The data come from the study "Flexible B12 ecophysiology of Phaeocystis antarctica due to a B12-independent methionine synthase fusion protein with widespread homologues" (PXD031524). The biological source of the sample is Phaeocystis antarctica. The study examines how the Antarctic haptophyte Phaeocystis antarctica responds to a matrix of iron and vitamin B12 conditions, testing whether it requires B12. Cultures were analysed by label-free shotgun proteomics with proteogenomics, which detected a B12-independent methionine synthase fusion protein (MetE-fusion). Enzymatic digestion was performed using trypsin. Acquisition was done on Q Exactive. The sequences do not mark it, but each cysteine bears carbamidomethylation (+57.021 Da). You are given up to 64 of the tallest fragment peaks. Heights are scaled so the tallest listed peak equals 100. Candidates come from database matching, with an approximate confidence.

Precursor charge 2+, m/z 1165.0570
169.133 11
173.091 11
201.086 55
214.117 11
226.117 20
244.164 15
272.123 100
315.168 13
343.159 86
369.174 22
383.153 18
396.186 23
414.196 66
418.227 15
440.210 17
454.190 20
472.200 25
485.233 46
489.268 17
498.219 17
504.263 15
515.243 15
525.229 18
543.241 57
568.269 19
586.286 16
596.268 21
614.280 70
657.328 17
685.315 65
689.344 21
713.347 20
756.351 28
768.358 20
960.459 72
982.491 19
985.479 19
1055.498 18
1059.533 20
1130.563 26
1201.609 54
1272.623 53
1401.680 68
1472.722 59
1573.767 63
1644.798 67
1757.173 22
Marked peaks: y(4)+ = 418.227, y(5)+ = 489.268, y(7)+ = 689.344, y(10)+ = 960.459, y(11)+ = 1059.533, y(12)+ = 1130.563, y(13)+ = 1201.609, y(14)+ = 1272.623, y(15)+ = 1401.680, y(16)+ = 1472.722, y(17)+ = 1573.767, y(18)+ = 1644.798, b(3)+ = 272.123, b(4)+ = 343.159, b(5)+ = 414.196, b(6)+ = 543.241, b(7)+ = 614.280, b(8)+ = 685.315, b(9)+ = 756.351, y(22)-NH3++ = 985.479, b(5)-H2O+ = 396.186, b(6)-H2O+ = 525.229, b(7)-H2O+ = 596.268, a(6)+ = 515.243, internal AT = 173.091, internal AE = 201.086, internal AAA = 214.117
Suggested sequence: AAEAAEAAATAEAAAVAEAAEAAEAK
How sure: high
Formula: C96H157N27O40
Monoisotopic mass: 2328.1081 Da
Precursor mass error: -3.7 ppm
Explained intensity: 75%
Backbone bonds with an ion: 17 of 25
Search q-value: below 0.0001
From protein: Uncharacterized protein (PANT1444_LOCUS12415, A0A7S0ESU8)
Location: 237-262
Neutral mass: 2328.099 Da